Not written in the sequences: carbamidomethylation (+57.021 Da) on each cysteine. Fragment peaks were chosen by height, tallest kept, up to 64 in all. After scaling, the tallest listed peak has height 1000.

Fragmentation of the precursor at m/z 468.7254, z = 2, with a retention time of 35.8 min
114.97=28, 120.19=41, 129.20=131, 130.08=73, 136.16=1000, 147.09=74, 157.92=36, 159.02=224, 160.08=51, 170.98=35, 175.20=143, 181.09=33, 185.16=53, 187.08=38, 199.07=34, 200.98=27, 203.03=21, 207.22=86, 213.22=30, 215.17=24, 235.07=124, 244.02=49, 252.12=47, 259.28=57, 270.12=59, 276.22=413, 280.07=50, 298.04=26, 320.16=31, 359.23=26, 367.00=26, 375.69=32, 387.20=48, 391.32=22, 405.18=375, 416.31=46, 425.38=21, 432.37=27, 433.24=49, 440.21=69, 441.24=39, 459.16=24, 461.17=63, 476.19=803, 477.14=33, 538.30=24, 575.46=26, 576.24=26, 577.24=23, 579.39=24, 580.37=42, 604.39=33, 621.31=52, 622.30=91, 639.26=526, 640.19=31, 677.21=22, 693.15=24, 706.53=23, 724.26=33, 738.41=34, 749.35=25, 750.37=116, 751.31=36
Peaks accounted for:
136.16  immonium Y
170.98  a2
175.20  y1
181.09  b2-H2O
199.07  b2
270.12  a3
276.22  y2
280.07  b3-H2O
298.04  b3
387.20  y3-H2O
405.18  y3
459.16  y4-NH3
461.17  b4
476.19  y4
477.14  y4 M+1
621.31  y5-H2O
622.30  y5-NH3
639.26  y5
640.19  y5 M+1
738.41  y6
Candidate sequences:
- [-17.0265]-QSVYAETR, probability 0.99
Precursor mass error: +1.5 ppm
Protein match: Uncharacterized protein (SPN3US_0078, G5DEH1)
Taxon: Salmonella phage
Observed mass: 935.436 Da

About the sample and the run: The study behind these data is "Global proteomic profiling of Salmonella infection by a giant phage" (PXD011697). Sample source (organism): Salmonella phage SPN3US. Sample details: material: cells; medium: M9CA medium with glucose. Protease used: trypsin. Spectrometer: Orbitrap Fusion Lumos. Fragment masses are of low resolution, good to about 0.5 m/z.